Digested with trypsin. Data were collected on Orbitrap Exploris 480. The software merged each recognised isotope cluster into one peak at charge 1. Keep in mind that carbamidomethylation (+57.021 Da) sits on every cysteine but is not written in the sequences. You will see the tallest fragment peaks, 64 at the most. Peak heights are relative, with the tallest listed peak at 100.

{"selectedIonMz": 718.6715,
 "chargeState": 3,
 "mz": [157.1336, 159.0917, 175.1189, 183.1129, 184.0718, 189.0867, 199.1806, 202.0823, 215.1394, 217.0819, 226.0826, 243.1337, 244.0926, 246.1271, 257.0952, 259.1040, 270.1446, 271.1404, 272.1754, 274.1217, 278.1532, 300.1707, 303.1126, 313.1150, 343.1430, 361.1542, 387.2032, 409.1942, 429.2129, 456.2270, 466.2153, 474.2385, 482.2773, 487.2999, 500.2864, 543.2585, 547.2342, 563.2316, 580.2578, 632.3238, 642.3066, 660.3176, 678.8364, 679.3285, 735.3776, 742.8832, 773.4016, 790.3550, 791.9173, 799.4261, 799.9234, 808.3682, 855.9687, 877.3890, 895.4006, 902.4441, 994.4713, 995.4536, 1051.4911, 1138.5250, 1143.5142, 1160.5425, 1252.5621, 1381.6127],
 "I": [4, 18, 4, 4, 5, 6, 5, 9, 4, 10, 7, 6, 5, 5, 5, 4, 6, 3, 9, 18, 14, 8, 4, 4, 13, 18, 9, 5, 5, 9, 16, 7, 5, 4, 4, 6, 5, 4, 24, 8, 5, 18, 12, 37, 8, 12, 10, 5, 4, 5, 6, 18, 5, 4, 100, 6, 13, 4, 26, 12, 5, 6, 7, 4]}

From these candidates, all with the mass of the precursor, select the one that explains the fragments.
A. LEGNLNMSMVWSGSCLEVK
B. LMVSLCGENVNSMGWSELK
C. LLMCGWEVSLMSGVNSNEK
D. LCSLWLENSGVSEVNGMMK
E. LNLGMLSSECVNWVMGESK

Answer: D

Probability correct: 99%
Peak annotations:
| m/z | ion |
|---|---|
| 159.0917 | immonium W |
| 184.0718 | internal-NS-H2O |
| 189.0867 | internal-SE-CO |
| 202.0823 | internal-NS |
| 215.1394 | internal-LE-CO |
| 217.0819 | internal-SE |
| 226.0826 | internal-EN-H2O |
| 243.1337 | internal-LE |
| 244.0926 | internal-EN |
| 246.1271 | a2 |
| 259.1040 | internal-NSG |
| 271.1404 | internal-VNG |
| 272.1754 | internal-LW-CO |
| 274.1217 | b2 |
| 278.1532 | y2 |
| 300.1707 | internal-LW |
| 303.1126 | internal-NGM |
| 343.1430 | b3-H2O |
| 361.1542 | b3 |
| 387.2032 | internal-SLW |
| 409.1942 | y3 |
| 429.2129 | internal-WLE |
| 456.2270 | b4-H2O |
| 466.2153 | y4 |
| 474.2385 | b4 |
| 500.2864 | internal-SLWL |
| 543.2585 | internal-WLEN |
| 547.2342 | internal-CSLW |
| 563.2316 | y5-NH3 |
| 580.2578 | y5 |
| 632.3238 | a5 |
| 642.3066 | b5-H2O |
| 660.3176 | b5 |
| 679.3285 | y6 |
| 773.4016 | b6 |
| 790.3550 | y7-H2O |
| 808.3682 | y7 |
| 877.3890 | y8-H2O |
| 895.4006 | y8 |
| 902.4441 | b7 |
| 994.4713 | y9 |
| 1051.4911 | y10 |
| 1138.5250 | y11 |
| 1143.5142 | b10-NH3 |
| 1160.5425 | b10 |
| 1252.5621 | y12 |
| 1381.6127 | y13 |